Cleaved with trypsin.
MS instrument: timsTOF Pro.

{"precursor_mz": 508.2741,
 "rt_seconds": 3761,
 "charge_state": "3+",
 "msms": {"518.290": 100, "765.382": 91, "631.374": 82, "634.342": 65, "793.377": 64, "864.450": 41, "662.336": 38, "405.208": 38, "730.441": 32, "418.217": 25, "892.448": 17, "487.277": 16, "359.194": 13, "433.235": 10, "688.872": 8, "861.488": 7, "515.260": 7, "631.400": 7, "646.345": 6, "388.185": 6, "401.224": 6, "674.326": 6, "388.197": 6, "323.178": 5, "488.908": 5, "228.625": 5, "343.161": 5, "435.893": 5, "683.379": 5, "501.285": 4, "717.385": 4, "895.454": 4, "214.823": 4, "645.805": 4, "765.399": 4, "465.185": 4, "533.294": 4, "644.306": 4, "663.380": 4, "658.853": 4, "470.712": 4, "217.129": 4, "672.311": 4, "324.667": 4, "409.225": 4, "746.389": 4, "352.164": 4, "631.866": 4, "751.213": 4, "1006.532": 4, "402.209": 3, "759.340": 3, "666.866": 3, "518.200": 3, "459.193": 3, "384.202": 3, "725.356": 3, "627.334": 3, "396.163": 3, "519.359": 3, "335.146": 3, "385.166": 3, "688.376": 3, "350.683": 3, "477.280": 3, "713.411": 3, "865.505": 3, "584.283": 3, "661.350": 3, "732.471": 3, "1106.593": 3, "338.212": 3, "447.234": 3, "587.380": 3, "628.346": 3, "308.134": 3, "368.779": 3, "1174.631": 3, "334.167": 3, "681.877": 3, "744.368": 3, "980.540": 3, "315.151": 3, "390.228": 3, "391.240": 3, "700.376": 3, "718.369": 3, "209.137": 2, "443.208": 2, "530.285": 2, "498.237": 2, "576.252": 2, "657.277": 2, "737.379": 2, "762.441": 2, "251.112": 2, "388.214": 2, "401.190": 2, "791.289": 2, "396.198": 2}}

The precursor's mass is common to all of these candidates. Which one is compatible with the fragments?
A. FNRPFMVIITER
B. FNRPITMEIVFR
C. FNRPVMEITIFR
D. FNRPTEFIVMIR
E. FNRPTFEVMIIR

Candidate A: FNRPFMVIITER.

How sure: 99%
Labelled peaks: 518.290 is y4, 765.382 is a6, 631.374 is y5, 634.342 is a5, 793.377 is b6, 864.450 is a7, 662.336 is b5, 405.208 is y3, 730.441 is y6, 418.217 is b3, 892.448 is b7, 861.488 is y7, 388.185 is y3-NH3, 401.224 is int RPF, 688.376 is y11++, 713.411 is y6-NH3, 401.190 is b3-NH3